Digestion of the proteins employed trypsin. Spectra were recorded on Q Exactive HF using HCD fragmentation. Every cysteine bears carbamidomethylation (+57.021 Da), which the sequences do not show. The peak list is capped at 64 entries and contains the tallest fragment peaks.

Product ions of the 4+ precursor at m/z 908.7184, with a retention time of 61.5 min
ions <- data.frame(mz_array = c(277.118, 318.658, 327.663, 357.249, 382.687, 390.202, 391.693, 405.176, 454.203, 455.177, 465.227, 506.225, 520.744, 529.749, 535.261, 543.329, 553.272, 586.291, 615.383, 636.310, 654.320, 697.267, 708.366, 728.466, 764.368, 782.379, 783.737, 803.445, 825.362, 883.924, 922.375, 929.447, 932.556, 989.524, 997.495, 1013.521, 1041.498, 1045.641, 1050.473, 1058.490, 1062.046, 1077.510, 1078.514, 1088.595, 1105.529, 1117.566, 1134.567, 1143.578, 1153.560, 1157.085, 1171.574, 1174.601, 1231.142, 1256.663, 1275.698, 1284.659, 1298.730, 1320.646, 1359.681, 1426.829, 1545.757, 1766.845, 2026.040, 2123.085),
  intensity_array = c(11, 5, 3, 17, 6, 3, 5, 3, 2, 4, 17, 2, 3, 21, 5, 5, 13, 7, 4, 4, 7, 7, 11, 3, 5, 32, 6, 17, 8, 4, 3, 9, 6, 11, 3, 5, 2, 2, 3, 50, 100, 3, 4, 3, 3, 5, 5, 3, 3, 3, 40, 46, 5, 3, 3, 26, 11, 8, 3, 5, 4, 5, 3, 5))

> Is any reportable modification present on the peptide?
No reportable modification.

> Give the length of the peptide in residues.
31 residues in total.

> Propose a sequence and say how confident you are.
HGATSVTQFELLPQPPEEEDKPLVWPYWPIK (high, 99%)

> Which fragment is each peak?
- 277.118: int FE
- 318.658: b7-H2O++
- 327.663: b7++
- 357.249: y3+
- 382.687: b8-H2O++
- 390.202: int FEL
- 391.693: b8++
- 405.176: int QFE
- 454.203: b5+
- 465.227: b9++
- 506.225: int TQFE
- 520.744: b10-H2O++
- 529.749: b10++
- 535.261: b6-H2O+
- 543.329: y4+
- 553.272: b6+
- 586.291: b11++
- 636.310: b7-H2O+
- 654.320: b7+
- 697.267: int PPEEED
- 708.366: y17+++
- 764.368: b8-H2O+
- 782.379: b8+
- 803.445: y6+
- 929.447: b9+
- 989.524: y7+
- 1013.521: y16++
- 1058.490: b10+
- 1062.046: y17++
- 1088.595: y8+
- 1117.566: y18-NH3++
- 1143.578: a11+
- 1153.560: b11-H2O+
- 1171.574: b11+
- 1174.601: y19++
- 1231.142: y20++
- 1256.663: a12+
- 1284.659: b12+
- 1298.730: y10+
- 1426.829: y11+
- 2026.040: y16+
- 2123.085: y17+

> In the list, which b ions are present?
b5, b6, b7, b8, b9, b10, b11 and b12.

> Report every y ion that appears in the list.
y3, y4, y6, y7, y8, y10, y11, y16, y17, y19 and y20.

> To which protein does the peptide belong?
Glutamate synthase [NADPH] small chain (gltD, Q0K673), residues 315 to 345.

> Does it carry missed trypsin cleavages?
Missed sites: 0.